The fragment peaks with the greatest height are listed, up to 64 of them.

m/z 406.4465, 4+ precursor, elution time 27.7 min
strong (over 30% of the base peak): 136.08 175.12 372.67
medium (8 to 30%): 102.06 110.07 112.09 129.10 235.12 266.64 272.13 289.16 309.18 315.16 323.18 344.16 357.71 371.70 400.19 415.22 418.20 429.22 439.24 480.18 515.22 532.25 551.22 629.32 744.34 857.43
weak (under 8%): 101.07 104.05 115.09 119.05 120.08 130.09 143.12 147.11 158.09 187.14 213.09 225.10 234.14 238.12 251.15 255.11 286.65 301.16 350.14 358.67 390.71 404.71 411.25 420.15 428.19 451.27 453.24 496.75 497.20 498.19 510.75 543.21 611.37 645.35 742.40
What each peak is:
- imm. Y, 136.08
- b7++, 372.67
- y1+, 175.12
- y2+, 289.16
- imm. H, 110.07
- b8++, 429.22
- y3+, 418.20
- b7+, 744.34
- y4+, 532.25
- y4-NH3+, 515.22
- imm. E, 102.06
- int PHISHG, 629.32
- y2-NH3+, 272.13
- y3-H2O+, 400.19
- imm. R-NH3, 112.09
- b6++, 344.16
- b8+, 857.43
- int PH, 235.12
- b9++, 510.75
- y1-NH3+, 158.09
- b3+, 350.14
- int SH, 225.10
- int HI, 251.15
- b2+, 213.09
Sequences that fit:
1. DPHISHGIYANENR | 99%
Modifications: none; Molecular formula: C69H103N23O23; Error: -1.7 ppm; Backbone bonds with an ion: 10 of 13; Residues whose order the peaks leave open: D1-P2, I4-H6

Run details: Sampled organism(s): Drosophila melanogaster. Proteolysis was carried out with trypsin. Acquisition: HCD on Q Exactive.